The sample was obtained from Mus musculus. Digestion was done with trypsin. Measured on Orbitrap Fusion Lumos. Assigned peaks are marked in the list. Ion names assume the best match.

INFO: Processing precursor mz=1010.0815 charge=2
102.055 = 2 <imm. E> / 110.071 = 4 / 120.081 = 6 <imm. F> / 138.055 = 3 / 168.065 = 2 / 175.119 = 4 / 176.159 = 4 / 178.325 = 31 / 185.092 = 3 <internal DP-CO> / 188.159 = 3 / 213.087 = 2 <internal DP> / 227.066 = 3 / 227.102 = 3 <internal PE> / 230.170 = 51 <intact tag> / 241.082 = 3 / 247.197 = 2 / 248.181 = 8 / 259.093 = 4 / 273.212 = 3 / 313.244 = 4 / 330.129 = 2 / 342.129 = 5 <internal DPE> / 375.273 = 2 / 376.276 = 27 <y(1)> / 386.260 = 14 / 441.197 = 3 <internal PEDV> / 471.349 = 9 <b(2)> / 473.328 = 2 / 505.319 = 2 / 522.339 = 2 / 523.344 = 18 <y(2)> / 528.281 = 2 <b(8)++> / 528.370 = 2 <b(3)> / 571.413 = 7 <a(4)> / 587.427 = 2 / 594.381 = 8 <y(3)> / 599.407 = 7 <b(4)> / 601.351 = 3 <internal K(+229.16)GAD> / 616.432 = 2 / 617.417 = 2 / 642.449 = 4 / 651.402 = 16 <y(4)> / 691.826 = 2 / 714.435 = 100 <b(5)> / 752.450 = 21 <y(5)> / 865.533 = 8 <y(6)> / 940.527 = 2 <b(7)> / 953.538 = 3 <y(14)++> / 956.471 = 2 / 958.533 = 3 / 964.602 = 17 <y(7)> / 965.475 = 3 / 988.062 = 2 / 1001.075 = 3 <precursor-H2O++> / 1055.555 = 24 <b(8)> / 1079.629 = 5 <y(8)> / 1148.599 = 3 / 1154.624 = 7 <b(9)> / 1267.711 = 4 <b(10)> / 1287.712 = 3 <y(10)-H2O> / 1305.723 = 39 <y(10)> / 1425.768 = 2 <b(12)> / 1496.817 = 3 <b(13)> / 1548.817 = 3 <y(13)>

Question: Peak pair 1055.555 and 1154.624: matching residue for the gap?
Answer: A residue mass of 99.068, that of valine (V), matches the observed gap of 99.069.

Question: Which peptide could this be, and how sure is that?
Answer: {"LK(+229.16)GADPEDVITGAFK(+229.16)": 0.99}

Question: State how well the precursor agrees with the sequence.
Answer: The calculated value is m/z 1010.0800, and the resulting error is +1.5 ppm.

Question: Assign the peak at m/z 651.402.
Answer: Identity of m/z 651.402: y(4) - the last 4 residues (GAFK), charge 1+.

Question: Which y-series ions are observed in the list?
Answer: y1, y2, y3, y4, y5, y6, y7, y8, y10, y13 and y14.

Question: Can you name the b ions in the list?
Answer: b2, b3, b4, b5, b7, b8, b9, b10, b12 and b13.